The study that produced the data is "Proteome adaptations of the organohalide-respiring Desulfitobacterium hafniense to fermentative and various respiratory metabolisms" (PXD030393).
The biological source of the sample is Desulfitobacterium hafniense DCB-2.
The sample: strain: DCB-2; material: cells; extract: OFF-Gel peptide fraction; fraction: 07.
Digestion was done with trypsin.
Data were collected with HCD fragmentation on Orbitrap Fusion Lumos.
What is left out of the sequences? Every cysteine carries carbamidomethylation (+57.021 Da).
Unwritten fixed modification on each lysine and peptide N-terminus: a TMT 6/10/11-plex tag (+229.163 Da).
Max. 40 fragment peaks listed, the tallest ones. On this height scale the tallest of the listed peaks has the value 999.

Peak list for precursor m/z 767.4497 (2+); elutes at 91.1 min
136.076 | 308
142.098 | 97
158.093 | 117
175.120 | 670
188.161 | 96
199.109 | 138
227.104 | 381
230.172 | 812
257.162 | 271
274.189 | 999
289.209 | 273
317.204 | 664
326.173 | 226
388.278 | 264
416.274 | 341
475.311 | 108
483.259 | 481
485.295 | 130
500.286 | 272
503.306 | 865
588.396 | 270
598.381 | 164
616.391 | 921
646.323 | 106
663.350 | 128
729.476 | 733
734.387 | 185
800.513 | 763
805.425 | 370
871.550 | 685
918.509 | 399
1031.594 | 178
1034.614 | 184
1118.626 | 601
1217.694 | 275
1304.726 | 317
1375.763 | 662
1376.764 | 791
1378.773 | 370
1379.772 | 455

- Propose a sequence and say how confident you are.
  1. SVSIIAAYPEVR, almost certain, 99%

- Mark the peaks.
  y1+ (175.120), y2+ (274.189), y4+ (500.286), y5+ (663.350), y6+ (734.387), y7+ (805.425), y8+ (918.509), y9+ (1031.594), y10+ (1118.626), y11+ (1217.694), b1+ (317.204), b2+ (416.274), b3+ (503.306), b4+ (616.391), b5+ (729.476), b6+ (800.513), b7+ (871.550), b8+ (1034.614), y1-NH3+ (158.093), y2-NH3+ (257.162), y4-NH3+ (483.259), y5-NH3+ (646.323), b3-H2O+ (485.295), b4-H2O+ (598.381), a1+ (289.209), a2+ (388.278), a3+ (475.311), a4+ (588.396), int PE-CO (199.109), int PE (227.104), int PEV (326.173), Y immonium (136.076), whole tag (230.172)

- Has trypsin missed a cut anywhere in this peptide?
  None.